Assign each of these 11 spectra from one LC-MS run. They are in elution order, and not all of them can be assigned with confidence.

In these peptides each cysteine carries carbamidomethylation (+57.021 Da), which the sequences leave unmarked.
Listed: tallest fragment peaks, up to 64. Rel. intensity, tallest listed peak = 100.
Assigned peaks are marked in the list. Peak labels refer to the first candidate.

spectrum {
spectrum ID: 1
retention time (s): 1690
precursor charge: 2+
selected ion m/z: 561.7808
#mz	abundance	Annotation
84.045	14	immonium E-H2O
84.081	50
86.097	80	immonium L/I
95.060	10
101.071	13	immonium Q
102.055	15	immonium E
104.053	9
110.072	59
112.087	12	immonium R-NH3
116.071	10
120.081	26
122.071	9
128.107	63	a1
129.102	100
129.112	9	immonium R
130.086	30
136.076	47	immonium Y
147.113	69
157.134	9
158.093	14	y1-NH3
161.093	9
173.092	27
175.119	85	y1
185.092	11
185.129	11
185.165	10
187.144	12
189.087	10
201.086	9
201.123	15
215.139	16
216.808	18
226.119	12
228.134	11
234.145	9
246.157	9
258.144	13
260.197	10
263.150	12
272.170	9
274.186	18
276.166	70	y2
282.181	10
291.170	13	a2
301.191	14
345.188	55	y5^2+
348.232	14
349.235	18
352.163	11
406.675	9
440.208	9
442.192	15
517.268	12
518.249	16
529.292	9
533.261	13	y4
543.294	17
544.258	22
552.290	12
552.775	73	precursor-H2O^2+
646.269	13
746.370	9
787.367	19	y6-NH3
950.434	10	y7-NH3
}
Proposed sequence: (+42.01)-IYDREQTR (confidence 0.85)
Modifications: acetylation on the N-terminus
Bond coverage: 4 of 7
Observed mass: 1121.547 Da

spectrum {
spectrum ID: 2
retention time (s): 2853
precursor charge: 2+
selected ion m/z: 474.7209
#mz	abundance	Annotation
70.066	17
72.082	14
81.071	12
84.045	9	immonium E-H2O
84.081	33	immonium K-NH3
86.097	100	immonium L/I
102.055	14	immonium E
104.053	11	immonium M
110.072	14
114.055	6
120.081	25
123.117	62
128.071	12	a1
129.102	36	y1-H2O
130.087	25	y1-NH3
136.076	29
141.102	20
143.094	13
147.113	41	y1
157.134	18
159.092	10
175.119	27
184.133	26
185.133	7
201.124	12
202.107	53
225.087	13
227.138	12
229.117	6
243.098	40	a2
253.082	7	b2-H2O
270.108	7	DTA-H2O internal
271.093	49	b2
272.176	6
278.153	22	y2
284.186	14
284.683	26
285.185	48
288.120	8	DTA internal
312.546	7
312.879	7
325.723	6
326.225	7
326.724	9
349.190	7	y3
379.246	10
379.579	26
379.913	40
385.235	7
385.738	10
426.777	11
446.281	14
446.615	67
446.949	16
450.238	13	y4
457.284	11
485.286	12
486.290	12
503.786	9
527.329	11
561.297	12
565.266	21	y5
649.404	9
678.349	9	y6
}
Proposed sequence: (+26.02)-EDIDTAMK (confidence 0.85)
Modifications: an acetaldehyde adduct on the N-terminus
Bond coverage: 6 of 7
Observed mass: 947.427 Da

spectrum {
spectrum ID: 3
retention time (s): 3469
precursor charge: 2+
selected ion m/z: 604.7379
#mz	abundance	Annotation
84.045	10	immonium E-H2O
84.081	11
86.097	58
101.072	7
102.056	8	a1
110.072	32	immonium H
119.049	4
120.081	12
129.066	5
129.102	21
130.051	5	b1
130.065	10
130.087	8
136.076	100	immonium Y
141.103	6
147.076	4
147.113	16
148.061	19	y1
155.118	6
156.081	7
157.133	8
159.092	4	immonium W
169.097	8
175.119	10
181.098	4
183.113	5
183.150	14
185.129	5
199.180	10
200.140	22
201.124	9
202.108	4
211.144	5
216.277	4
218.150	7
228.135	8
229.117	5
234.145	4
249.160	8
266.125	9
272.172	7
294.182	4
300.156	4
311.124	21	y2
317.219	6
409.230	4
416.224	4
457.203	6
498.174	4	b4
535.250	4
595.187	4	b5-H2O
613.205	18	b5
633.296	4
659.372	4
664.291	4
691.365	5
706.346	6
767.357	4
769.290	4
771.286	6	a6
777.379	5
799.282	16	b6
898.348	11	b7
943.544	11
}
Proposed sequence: (+42.01)-SCAHDWVYE (confidence 0.85)
Modifications: acetylation on the N-terminus
Bond coverage: 6 of 8
Observed mass: 1207.461 Da

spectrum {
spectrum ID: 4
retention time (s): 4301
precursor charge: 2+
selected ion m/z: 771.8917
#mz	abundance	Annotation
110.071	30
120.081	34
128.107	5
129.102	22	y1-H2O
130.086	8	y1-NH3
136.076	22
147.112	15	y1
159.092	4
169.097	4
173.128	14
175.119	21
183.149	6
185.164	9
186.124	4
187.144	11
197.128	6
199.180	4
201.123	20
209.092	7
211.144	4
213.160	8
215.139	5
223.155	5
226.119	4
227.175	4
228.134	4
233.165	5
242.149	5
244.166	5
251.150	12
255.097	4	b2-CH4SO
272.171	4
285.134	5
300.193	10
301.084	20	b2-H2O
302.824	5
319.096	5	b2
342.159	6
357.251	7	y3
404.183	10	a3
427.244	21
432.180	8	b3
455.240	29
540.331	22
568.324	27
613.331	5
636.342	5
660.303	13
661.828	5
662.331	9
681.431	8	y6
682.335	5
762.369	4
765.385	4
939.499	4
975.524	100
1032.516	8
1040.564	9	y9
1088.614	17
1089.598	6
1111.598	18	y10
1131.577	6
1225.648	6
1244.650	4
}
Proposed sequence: (+42.01)-M(+15.99)EIATEEPLNPIK (confidence 0.80)
Observed mass: 1541.769 Da

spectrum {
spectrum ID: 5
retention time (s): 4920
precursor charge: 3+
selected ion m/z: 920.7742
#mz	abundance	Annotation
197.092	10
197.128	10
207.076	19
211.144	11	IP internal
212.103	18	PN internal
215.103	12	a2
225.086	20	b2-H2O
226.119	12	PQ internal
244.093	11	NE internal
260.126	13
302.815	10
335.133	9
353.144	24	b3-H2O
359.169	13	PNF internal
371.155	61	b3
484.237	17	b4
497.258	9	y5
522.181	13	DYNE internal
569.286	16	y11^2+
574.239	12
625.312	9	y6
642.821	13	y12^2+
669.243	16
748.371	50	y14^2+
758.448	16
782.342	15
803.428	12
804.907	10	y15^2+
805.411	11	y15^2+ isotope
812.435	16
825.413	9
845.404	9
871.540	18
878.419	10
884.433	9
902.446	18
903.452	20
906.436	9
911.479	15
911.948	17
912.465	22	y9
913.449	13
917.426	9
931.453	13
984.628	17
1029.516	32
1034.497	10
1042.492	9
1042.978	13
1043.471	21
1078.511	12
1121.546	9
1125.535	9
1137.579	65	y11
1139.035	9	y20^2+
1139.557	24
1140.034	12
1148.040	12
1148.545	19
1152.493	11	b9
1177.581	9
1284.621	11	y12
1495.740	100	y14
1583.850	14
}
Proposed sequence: (+42.01)-EAQIFDYNEIPNFPQSTVQGHAGR (confidence 0.35)
Observed mass: 2759.301 Da

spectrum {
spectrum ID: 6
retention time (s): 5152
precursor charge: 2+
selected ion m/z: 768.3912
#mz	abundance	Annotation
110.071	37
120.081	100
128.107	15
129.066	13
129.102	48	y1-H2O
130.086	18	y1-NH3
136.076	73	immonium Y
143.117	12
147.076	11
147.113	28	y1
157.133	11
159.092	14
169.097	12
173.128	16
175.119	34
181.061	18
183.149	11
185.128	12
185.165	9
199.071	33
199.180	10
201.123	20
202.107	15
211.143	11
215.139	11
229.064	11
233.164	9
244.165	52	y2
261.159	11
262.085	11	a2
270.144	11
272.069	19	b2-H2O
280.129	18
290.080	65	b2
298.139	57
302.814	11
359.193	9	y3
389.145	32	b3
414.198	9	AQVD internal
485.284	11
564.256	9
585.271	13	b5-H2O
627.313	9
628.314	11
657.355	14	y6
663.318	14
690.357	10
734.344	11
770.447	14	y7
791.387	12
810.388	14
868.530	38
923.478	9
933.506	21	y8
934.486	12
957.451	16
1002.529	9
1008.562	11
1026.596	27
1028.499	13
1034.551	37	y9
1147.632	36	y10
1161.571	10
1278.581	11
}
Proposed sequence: (+42.01)-SCVITYLAQVDPK (confidence 0.85)
Modifications: acetylation on the N-terminus
Bond coverage: 9 of 12
Observed mass: 1534.768 Da

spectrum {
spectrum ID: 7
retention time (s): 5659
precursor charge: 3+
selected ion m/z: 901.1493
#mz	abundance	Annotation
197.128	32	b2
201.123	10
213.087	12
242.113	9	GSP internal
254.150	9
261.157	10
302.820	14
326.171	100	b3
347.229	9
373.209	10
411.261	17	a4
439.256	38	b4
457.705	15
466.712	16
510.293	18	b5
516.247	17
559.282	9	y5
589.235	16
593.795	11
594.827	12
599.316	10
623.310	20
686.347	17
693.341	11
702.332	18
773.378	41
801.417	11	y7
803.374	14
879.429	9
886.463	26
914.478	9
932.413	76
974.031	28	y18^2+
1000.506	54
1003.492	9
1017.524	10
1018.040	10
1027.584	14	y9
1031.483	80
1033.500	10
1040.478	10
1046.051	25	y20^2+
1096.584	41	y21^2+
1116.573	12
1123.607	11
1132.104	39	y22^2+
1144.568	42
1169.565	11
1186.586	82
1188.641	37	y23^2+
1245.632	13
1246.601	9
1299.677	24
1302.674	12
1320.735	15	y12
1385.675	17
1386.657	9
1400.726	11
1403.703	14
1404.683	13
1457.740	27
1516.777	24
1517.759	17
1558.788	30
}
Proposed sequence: (+26.02)-IGEIATGSPVSTELGHVLIEISSTHK (confidence 0.40)
Observed mass: 2700.426 Da

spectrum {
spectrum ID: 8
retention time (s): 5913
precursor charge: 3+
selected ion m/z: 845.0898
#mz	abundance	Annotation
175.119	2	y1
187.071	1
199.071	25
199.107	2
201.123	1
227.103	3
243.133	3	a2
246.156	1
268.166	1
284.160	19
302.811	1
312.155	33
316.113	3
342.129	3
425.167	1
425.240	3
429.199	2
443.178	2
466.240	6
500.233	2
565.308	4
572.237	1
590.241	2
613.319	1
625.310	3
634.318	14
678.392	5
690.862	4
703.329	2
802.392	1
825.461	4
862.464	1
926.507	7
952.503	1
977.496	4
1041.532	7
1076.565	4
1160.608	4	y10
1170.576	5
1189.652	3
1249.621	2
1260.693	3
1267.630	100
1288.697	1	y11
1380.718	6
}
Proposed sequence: (+42.01)-DIQEGADMLMVKPGLPYLDMVR (confidence 0.25)
Observed mass: 2532.248 Da

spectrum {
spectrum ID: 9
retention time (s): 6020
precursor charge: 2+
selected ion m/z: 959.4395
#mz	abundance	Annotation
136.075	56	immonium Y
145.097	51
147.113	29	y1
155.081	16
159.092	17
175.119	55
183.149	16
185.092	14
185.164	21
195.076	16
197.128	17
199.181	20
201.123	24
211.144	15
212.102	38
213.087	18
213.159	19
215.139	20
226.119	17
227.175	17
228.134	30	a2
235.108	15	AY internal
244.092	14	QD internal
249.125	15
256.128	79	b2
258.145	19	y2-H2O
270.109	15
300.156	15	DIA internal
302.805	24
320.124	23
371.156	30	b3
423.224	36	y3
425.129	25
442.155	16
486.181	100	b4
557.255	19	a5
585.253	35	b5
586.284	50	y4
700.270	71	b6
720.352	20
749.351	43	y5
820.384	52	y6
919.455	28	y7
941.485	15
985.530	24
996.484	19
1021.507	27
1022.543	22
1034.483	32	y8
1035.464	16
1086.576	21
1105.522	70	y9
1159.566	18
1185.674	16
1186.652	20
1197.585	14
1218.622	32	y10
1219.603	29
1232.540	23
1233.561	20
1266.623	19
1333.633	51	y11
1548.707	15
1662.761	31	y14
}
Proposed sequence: (+26.02)-TQDDVDIADVAYYFEK (confidence 0.90)
Modifications: an acetaldehyde adduct on the N-terminus
Bond coverage: 13 of 15
Observed mass: 1916.864 Da

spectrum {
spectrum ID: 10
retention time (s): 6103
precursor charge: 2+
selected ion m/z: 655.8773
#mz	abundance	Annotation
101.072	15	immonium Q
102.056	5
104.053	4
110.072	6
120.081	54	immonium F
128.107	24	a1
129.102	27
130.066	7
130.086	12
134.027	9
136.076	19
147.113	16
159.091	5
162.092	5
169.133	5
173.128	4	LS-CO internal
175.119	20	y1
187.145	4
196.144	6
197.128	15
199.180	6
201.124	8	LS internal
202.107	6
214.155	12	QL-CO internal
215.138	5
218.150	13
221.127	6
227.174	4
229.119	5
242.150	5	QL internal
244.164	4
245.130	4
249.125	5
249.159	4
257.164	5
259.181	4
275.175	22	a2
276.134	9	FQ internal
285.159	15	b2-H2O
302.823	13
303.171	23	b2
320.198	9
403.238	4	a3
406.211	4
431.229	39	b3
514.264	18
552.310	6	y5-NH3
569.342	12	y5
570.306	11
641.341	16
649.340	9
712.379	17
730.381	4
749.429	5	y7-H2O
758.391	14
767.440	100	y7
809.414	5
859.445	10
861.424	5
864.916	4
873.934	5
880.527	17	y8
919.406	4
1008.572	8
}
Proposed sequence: (+42.01)-LFQLPTPPLSR (confidence 0.85)
Modifications: acetylation on the N-terminus
Bond coverage: 5 of 10
Observed mass: 1309.740 Da

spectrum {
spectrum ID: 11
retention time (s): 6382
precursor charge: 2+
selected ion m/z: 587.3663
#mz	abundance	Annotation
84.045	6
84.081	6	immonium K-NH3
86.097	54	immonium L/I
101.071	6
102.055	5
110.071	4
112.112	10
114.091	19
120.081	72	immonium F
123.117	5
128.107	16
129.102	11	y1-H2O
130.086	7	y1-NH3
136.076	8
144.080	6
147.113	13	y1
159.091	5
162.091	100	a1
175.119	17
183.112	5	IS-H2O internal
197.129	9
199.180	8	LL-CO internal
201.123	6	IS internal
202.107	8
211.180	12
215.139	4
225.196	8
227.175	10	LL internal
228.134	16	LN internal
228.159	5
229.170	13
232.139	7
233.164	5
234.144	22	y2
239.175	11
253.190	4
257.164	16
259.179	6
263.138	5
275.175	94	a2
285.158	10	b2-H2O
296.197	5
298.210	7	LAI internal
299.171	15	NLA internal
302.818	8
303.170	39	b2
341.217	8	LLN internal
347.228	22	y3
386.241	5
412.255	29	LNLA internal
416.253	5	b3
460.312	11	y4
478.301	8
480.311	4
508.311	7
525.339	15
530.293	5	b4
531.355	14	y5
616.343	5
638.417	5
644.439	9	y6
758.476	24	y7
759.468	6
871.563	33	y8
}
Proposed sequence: (+42.01)-FLLNLAIISK (confidence 0.80)
Observed mass: 1172.718 Da

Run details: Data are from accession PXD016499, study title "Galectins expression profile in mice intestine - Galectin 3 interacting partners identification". Sample: Mus musculus. The sample: strain: C57BL/6; material: jejunum enterocytes. Digestion of the proteins employed trypsin. Fragmentation method: HCD.